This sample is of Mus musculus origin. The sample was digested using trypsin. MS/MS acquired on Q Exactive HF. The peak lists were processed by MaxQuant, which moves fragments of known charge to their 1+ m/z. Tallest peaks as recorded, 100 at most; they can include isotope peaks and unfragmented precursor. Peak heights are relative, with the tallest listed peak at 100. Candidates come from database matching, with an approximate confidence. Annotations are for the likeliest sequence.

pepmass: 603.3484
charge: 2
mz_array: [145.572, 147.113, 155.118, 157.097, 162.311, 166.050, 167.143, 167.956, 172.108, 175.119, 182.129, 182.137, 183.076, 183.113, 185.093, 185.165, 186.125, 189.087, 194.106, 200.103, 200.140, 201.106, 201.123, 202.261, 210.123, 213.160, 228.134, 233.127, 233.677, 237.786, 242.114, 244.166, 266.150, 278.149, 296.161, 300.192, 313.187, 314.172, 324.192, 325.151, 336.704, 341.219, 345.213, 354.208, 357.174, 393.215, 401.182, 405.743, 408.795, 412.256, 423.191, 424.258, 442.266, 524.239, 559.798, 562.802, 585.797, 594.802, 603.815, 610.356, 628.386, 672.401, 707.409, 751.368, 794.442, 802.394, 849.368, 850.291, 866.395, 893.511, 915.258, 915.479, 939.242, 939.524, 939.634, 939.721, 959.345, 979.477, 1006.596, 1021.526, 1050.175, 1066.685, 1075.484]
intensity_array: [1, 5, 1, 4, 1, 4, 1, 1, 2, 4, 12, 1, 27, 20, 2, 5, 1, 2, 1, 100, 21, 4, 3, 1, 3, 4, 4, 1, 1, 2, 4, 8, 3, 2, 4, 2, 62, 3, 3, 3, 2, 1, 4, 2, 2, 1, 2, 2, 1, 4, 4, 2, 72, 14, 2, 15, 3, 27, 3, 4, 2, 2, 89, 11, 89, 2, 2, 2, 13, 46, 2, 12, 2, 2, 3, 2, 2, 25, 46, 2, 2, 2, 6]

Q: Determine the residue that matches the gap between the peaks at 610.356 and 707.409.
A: A difference of 97.053 is observed; it matches proline (P), residue mass 97.053.

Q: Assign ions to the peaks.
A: 147.113 [y1 +K]; 345.213 [y3 +PT]; 442.266 [y4 +P]; 610.356 [y6 +PA]; 707.409 [y7 +P]; 354.208 [y7^2]; 794.442 [y8 +S]; 893.511 [y9 +V]; 1006.596 [y10 +L]; 200.103 [b2 +AQ]; 313.187 [b3 +L]; 412.256 [b4 +V]; 424.258 [y4-H2O]; 183.076 [b2-NH3]; 296.161 [b3-NH3]; 172.108 [a2]; 157.097 [internal SP-CO]; 185.093 [internal SP]; 185.165 [internal LV-CO]; 213.160 [internal LV]; 266.150 [internal PPA]; 300.192 [internal LVS]; 341.219 [internal QLV]; 201.106 [b2 M+1]

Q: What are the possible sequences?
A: AQLVSPPAPPTK
ID confidence: 99%

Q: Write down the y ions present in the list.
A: y1, y3, y4, y6, y7, y8, y9 and y10.

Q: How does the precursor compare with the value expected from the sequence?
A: Computed m/z 603.3481, giving +0.6 ppm error.